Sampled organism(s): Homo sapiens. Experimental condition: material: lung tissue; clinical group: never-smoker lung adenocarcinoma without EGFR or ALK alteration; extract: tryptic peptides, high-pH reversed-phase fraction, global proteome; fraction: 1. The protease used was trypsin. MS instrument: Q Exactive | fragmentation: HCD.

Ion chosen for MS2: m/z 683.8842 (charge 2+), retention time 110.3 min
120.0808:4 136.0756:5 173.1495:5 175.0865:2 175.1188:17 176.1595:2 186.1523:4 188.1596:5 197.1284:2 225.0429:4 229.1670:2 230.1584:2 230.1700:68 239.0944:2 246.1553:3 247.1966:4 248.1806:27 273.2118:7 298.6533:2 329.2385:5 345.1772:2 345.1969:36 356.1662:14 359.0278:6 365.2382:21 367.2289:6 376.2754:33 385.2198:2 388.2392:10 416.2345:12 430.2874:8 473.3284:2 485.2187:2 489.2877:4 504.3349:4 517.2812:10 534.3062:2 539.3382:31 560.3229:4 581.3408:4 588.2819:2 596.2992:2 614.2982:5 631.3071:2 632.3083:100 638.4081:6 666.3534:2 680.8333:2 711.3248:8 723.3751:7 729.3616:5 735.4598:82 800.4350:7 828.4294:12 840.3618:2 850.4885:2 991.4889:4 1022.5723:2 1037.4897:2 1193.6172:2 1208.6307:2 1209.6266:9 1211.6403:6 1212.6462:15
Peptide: [TMT6plex]-DATDPVYK[TMT6plex] - almost certain
Modifications: a TMT 6/10/11-plex tag on the N-terminus and a TMT 6/10/11-plex tag on K8
Formula: C56[13C]8H101N11[15N]2O19
Intensity explained: 65%
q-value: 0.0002
Protein match: Rap guanine nucleotide exchange factor 6 (RAPGEF6, Q8TEU7)
Protein positions: 1470-1477
Neutral mass: 1365.754 Da
Stretches of unproven order: none
Fragment annotation: y1+ 376.2754; y2+ 539.3382; y3+ 638.4081; y4+ 735.4598; y5+ 850.4885; y7+ 1022.5723; b1+ 345.1969; b2+ 416.2345; b3+ 517.2812; b4+ 632.3083; b5+ 729.3616; b6+ 828.4294; b7+ 991.4889; b4-H2O+ 614.2982; a2+ 388.2392; a3+ 489.2877; a6+ 800.4350; internal PV 197.1284; imm. Y 136.0756; tag ion 230.1700